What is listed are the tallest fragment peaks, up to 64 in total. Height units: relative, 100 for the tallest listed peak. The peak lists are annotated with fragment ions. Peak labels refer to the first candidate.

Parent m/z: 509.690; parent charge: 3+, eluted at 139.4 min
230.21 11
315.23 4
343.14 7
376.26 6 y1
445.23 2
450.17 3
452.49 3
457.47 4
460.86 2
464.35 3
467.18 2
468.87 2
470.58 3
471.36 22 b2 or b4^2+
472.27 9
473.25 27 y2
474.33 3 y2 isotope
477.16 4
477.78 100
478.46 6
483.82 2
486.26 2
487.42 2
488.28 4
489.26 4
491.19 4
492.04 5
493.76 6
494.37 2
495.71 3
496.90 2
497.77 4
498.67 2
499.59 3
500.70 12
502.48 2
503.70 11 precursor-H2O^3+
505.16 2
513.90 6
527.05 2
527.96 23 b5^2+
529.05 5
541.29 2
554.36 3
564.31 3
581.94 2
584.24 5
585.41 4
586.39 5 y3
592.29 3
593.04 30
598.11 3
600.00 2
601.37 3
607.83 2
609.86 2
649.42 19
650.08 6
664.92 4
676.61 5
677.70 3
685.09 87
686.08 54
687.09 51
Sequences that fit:
1. (tmt)-QLIK(tmt)LPK(tmt) (prob. 90%)
Modifications: a TMT 6/10/11-plex tag on the N-terminus, a TMT 6/10/11-plex tag on K4 and a TMT 6/10/11-plex tag on K7 | Chemical formula: C64[13C]12H134N13[15N]3O15 | Share of listed intensity explained: 15% | Bond coverage: 3 of 6 | Measured neutral mass: 1526.048 Da | Order taken from the database: Q1-K4

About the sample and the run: Taxonomy: Rattus norvegicus. Experimental condition: strain: Han Wistar (RjHan:WI); time: 12 weeks on diet; diet: CDAA and CSAA animals mixed in one TMT plex. The protein sample was treated with trypsin for digestion. Measured on Orbitrap Fusion Lumos (CID). Fragment m/z values are accurate only to about 0.5.